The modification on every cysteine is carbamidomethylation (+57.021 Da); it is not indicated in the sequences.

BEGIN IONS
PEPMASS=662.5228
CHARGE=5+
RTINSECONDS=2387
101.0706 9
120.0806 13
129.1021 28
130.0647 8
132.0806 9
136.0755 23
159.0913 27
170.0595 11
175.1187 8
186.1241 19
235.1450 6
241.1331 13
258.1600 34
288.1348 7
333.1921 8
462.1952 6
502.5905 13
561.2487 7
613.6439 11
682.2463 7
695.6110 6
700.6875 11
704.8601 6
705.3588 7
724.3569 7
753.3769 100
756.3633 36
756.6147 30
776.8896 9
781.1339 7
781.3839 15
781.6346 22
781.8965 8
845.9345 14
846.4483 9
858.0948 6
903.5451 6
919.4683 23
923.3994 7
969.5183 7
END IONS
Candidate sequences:
#1 WVGADHADDIQYVFGKPFATPTGYRPQDR picked at isotope +1 (prob. 55%)
#2 WVGADHADDIQ(+0.98)YVFGKPFATPTGYRPQDR (prob. 5%)
#3 none of these (prob. 40%)
The 1 Da shift has two readings: isotope or deamidation.
Neutral mass: 3307.578 Da (M+1 peak)
Ion assignments, assuming the first: Q immonium (101.0706) | F immonium (120.0806) | Y immonium (136.0755) | W immonium (159.0913) | y1+ (175.1187) | int. GK (186.1241) | a2+ (258.1600) | int. FGK (333.1921) | y13+++ (502.5905) | y18+++ (700.6875) | y13++ (753.3769) | y15++ (845.9345) | y16++ (919.4683)

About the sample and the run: Sample source (organism): Homo sapiens. Proteins were subjected to digestion with trypsin. Fragmentation used: HCD.